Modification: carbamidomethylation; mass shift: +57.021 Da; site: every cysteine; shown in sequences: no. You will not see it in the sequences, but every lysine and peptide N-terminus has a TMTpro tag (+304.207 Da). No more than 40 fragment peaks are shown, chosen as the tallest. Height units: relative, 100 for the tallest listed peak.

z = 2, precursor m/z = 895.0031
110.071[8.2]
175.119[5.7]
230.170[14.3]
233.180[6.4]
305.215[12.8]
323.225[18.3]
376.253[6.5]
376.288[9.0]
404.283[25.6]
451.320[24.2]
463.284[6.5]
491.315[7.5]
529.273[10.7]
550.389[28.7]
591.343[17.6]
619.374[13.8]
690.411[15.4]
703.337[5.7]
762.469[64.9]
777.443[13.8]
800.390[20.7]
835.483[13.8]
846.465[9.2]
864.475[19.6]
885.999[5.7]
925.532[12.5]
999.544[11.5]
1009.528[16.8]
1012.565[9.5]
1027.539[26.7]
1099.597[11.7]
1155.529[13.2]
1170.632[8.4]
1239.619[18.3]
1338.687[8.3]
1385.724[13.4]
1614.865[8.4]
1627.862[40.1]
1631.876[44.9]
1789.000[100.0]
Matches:
  VSQASSYPDVK - 0.99
Mods: only the fixed ones; Elemental formula: C67[13C]14H131N15[15N]4O25; Theoretical neutral mass: 1787.9915 Da; Precursor mass error: +0.1 ppm; Bonds covered: 9 of 10; Source protein: Protein TANC2 (Tanc2, F1LTE0); Protein positions: 1940-1950; Organism: Rattus norvegicus; Stretches of unproven order: P8-D9
Fragment ions: y(1) 451.32, y(2) 550.39, y(4) 762.47, y(5) 925.53, y(6) 1012.57, y(7) 1099.60, y(8) 1170.63, y(10) 1385.72, b(1) 404.28, b(2) 491.32, b(3) 619.37, b(4) 690.41, b(5) 777.44, b(6) 864.48, b(7) 1027.54, b(9) 1239.62, b(10) 1338.69, b(6)-H2O 846.47, b(7)-H2O 1009.53, a(1) 376.29, a(7) 999.54, p-H2O 2+ 886.00, p 1789.00, intact tag 305.22

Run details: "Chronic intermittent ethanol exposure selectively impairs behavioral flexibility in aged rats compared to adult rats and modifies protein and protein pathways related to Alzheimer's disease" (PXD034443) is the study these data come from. Sample species: Rattus norvegicus. Conditions of this sample: material: hippocampus; time: young adult (8 weeks old at start); tmt mix: ethanol gavage and water gavage rats; fraction: 2. The protease used was trypsin. The instrument used was Q Exactive HF.